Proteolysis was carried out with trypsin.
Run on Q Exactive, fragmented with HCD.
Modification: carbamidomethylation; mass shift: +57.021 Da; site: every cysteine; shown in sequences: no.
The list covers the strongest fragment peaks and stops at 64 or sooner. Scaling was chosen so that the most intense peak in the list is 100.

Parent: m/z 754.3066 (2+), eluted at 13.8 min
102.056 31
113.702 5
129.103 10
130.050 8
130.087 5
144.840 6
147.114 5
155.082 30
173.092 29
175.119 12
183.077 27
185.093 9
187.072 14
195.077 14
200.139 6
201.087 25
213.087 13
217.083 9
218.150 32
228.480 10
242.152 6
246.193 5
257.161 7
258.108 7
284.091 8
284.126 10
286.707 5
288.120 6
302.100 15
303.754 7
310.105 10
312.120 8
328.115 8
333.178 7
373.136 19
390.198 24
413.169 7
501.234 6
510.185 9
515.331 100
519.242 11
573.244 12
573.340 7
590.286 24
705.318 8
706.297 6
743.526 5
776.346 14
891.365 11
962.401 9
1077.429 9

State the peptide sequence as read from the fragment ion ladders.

Charge 2+ and m/z 754.3066 put the neutral mass of the precursor at 1506.599 Da.

y series, reading in from the C-terminus, initial value water plus a proton (19.018):
y1 147.114: +128.096 = K
y2 218.150: +71.036 = A
y3 333.178: +115.028 = D
y4 390.198: +57.020 = G
y5 519.242: +129.044 = E
y6 590.286: +71.044 = A
y7 705.318: +115.032 = D
y8 776.346: +71.028 = A
y9 891.365: +115.019 = D
y10 962.401: +71.036 = A
y11 1077.429: +115.028 = D
From the end of the y ladder to the whole peptide (MH+): 430.18 = a gap that this step does not resolve

These singly charged ions give only part of the sequence: <gap 430.18>DADADAEGDAK.

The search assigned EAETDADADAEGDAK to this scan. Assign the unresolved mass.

430.18: EAET, 430.170 by calculation
The peptide's calculated mass is 1506.596 Da.

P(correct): 0.99
Explained peaks: 102.056 = a1+ | 129.103 = y1-H2O+ | 130.087 = y1-NH3+ | 147.114 = y1+ | 173.092 = a2+ | 183.077 = b2-H2O+ | 187.072 = internal-DA | 200.139 = y2-H2O+ | 201.087 = b2+ | 217.083 = internal-TD | 218.150 = y2+ | 258.108 = internal-ADA | 288.120 = internal-TDA | 302.100 = internal-DAD | 312.120 = b3-H2O+ | 333.178 = y3+ | 373.136 = internal-DADA | 390.198 = y4+ | 413.169 = b4-H2O+ | 501.234 = y5-H2O+ | 519.242 = y5+ | 573.244 = y6-NH3+ | 590.286 = y6+ | 705.318 = y7+ | 776.346 = y8+ | 891.365 = y9+ | 962.401 = y10+ | 1077.429 = y11+